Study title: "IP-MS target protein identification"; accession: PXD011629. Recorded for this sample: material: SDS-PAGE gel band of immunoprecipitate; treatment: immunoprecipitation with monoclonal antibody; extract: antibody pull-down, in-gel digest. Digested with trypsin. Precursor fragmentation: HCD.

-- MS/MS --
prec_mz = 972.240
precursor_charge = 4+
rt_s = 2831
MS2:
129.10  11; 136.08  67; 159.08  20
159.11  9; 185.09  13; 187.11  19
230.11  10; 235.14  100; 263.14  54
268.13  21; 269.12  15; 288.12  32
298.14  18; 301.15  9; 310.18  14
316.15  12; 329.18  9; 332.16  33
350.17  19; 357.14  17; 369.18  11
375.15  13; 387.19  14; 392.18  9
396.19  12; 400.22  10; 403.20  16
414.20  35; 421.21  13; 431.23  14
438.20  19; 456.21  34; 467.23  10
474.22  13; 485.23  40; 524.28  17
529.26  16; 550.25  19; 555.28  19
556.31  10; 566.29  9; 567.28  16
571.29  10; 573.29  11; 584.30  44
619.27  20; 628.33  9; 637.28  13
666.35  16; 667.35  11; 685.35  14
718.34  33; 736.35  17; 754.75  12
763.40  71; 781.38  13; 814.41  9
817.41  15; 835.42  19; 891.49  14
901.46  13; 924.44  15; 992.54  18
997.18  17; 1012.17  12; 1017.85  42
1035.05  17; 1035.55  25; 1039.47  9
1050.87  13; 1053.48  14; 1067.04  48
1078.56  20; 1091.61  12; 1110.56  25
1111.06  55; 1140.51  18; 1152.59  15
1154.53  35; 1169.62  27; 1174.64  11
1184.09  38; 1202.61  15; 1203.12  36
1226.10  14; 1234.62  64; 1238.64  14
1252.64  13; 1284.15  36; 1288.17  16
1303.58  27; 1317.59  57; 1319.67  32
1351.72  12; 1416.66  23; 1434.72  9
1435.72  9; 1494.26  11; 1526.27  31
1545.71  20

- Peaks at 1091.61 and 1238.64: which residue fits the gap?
  Difference 147.03, in line with methionine (M) with oxidation (residue mass 147.04).

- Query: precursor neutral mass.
  3884.931 Da = 4 × (m/z − 1.00728).

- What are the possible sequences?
  YVSAESVVPSTQAVTFSPSFHNQAIM(ox)VTKPVQEYK, probability 99%

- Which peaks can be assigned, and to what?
  * 129.10 = y(1)-H2O
* 136.08 = Imm-Y
* 159.08 = SA internal
* 159.11 = VS-CO internal
* 185.09 = PS internal
* 187.11 = VS internal
* 230.11 = TQ internal
* 235.14 = a(2)
* 263.14 = b(2)
* 288.12 = SAE internal
* 298.14 = ESV-H2O internal
* 301.15 = TQA internal
* 310.18 = y(2)
* 316.15 = ESV internal
* 332.16 = b(3)-H2O
* 350.17 = b(3)
* 375.15 = SAES internal
* 387.19 = VSAE internal
* 400.22 = TQAV internal
* 403.20 = b(4)-H2O
* 414.20 = PSTQ internal
* 421.21 = b(4)
* 431.23 = AIM(ox)V internal
* 485.23 = PSTQA internal
* 550.25 = b(5)
* 567.28 = y(4)
* 584.30 = PSTQAV internal
* 619.27 = b(6)-H2O
* 637.28 = b(6)
* 718.34 = b(7)-H2O
* 736.35 = b(7)
* 763.40 = y(6)
* 817.41 = b(8)-H2O
* 835.42 = b(8)
* 891.49 = y(7)
* 901.46 = y(15)^2
* 992.54 = y(8)
* 1017.85 = y(27)^3
* 1035.05 = y(18)-CH4SO^2
* 1035.55 = y(18)-CH4SO^2 isotope
* 1050.87 = y(28)^3
* 1067.04 = y(18)^2
* 1078.56 = y(19)-CH4SO^2
* 1091.61 = y(9)
* 1110.56 = y(19)^2
* 1111.06 = y(19)^2 isotope
* 1174.64 = y(10)-CH4SO
* 1184.09 = y(20)^2
* 1202.61 = y(21)-CH4SO^2
* 1203.12 = y(21)-CH4SO^2 isotope
* 1226.10 = y(21)-NH3^2
* 1234.62 = y(21)^2
* 1238.64 = y(10)
* 1284.15 = y(22)^2
* 1351.72 = y(11)
* 1494.26 = y(27)-CH4SO^2
* 1526.27 = y(27)^2

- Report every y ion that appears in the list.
  y2, y4, y6, y7, y8, y9, y10, y11, y15, y18, y19, y20, y21, y22, y27 and y28.

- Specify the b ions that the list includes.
  b2, b3, b4, b5, b6, b7 and b8.

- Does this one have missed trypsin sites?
  Missed cleavages: none.